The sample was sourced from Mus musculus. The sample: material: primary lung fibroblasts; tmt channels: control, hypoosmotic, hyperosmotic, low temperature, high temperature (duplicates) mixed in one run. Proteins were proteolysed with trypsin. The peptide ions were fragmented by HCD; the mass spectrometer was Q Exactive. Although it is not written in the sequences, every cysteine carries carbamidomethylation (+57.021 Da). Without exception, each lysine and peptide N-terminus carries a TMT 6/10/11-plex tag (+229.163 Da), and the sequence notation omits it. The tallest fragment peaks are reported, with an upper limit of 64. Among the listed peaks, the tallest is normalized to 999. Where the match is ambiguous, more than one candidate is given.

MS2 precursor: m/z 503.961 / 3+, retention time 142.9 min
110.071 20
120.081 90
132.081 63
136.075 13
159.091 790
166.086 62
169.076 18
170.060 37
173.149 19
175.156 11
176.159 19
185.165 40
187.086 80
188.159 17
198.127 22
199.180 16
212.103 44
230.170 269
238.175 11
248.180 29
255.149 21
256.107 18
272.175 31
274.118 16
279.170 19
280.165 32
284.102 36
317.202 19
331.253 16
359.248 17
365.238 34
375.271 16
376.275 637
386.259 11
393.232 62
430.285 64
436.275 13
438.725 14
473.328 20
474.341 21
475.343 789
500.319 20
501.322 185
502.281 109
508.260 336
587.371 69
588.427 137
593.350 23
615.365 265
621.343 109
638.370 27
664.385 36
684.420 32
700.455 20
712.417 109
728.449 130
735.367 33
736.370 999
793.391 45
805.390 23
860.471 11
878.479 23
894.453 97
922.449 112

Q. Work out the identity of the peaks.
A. 376.275 -> y1 | 475.343 -> y2 | 238.175 -> y2 2+ | 588.427 -> y3 | 393.232 -> b1 | 508.260 -> b2 | 621.343 -> b3 | 736.370 -> b4 | 922.449 -> b5 | 359.248 -> y1-NH3 | 365.238 -> a1 | 593.350 -> a3 | 894.453 -> a5 | 136.075 -> imm. Y | 159.091 -> imm. W | 230.170 -> intact tag

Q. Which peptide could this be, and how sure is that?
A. YDLDWLVK
How sure: 0.99

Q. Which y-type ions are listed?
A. y1, y2 and y3.

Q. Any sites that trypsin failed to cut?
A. Zero.